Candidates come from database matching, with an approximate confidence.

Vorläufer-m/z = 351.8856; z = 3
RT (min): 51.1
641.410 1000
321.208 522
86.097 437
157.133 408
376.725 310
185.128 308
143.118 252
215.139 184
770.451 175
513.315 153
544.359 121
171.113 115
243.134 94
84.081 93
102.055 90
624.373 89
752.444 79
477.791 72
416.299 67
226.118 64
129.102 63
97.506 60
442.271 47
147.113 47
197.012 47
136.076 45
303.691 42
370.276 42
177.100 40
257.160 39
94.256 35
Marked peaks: 147.113: y1, 416.299: y3, 544.359: y4, 641.410: y5, 321.208: y5^2, 770.451: y6, 442.271: y7^2, 477.791: y8^2, 171.113: b2, 129.102: y1-18, 752.444: y6-18, 376.725: y6-18^2, 143.118: a2, 157.133: internal-AL-28, 185.128: internal-AL, 215.139: internal-LE-28, 226.118: internal-PQ, 243.134: internal-LE, 84.081: imm K-17, 86.097: imm L/I, 102.055: imm E
Proposed sequence: VALEPQLRK
Estimated confidence: 0.99
Next best: nothing close
Calculated monoisotopic mass: 1052.6342 Da
Precursor mass error: +0.7 ppm
Intensity explained: 88%
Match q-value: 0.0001
Observed mass: 1052.635 Da
Residues whose order the peaks leave open: L7-R8

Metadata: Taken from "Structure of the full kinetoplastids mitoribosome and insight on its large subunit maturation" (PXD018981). Organisms in this study: Leishmania tarentolae and Trypanosoma cruzi cruzi. Digestion: trypsin. The instrument used was Q Exactive.